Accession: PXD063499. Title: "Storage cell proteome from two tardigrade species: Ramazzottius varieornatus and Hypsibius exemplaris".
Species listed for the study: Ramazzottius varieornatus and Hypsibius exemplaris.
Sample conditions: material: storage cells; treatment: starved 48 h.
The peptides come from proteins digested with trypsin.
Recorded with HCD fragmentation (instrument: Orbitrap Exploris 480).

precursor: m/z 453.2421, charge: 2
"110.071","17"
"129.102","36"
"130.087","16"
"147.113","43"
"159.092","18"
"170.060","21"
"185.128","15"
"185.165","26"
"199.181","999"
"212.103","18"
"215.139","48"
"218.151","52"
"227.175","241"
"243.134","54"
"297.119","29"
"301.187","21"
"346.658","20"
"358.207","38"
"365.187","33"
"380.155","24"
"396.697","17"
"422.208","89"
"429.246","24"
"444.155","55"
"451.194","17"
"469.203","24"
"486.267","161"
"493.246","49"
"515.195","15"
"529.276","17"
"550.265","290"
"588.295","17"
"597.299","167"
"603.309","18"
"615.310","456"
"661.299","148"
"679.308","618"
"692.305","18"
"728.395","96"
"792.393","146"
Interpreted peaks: 147.113 y1; 218.151 y2; 365.187 y3; 422.208 y4; 493.246 y5; 550.265 y6; 679.308 y7; 792.393 y8; 396.697 y8++; 227.175 b2; 129.102 y1-H2O; 130.087 y1-NH3; 301.187 y3-CH4SO; 358.207 y4-CH4SO; 429.246 y5-CH4SO; 486.267 y6-CH4SO; 615.310 y7-CH4SO; 661.299 y7-H2O; 728.395 y8-CH4SO; 199.181 a2; 215.139 internal-IE-CO; 243.134 internal-IE
Candidate: IIEGAGM[Oxidation]AK
Certainty: confident
Chemical formula: C38H68N10O13S
Calculated monoisotopic mass: 904.4688 Da
Bond coverage: 8 of 8
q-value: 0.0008
Protein: LEA1 (RvY_18280-1, A0A1D1W554)
Position in protein: 159-167
Taxon: Ramazzottius varieornatus
Observed mass: 904.470 Da